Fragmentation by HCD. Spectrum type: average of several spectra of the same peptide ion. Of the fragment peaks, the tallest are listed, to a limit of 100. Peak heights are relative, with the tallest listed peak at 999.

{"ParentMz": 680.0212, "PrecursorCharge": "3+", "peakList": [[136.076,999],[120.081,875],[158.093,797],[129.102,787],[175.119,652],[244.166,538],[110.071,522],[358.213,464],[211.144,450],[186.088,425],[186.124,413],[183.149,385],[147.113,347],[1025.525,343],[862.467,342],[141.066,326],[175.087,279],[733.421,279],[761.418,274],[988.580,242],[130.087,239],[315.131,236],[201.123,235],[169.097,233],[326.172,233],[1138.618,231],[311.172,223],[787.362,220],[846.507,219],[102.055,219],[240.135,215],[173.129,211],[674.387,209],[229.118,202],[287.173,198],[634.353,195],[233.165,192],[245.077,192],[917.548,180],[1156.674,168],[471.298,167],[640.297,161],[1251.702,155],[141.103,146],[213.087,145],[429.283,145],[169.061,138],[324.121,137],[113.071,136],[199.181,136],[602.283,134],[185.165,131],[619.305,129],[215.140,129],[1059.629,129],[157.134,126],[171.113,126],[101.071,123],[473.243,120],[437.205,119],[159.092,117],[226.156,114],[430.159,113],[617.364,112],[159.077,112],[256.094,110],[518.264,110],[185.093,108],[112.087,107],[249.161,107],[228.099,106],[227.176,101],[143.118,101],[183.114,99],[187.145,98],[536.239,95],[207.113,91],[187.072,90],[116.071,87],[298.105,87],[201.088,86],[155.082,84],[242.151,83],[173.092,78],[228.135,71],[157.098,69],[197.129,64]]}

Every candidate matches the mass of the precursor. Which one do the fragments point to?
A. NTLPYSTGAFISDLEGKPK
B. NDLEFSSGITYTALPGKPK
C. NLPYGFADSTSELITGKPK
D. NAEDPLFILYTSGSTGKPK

D, that is, NAEDPLFILYTSGSTGKPK. Per candidate, the matched b and y ions number 4 for A, 4 for B, 5 for C and 15 for D.

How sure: confident
Annotated peaks: E immonium at 102.06; F immonium at 120.08; y1-H2O at 129.10; y1-NH3 at 130.09; Y immonium at 136.08; y1 at 147.11; a2 at 158.09; b2-NH3 at 169.06; b2 at 186.09; y2-H2O at 226.16; y2 at 244.17; internal-TGK at 287.17; b3-NH3 at 298.11; b3 at 315.13; internal-DPL at 326.17; internal-PLF at 358.21; y4 at 429.28; b4 at 430.16; internal-PLFI at 471.30; internal-DPLF at 473.24; y6 at 617.36; b6 at 640.30; y7 at 674.39; y8 at 761.42; b7 at 787.36; y9 at 862.47; y10 at 1025.53; y11 at 1138.62; y12 at 1251.70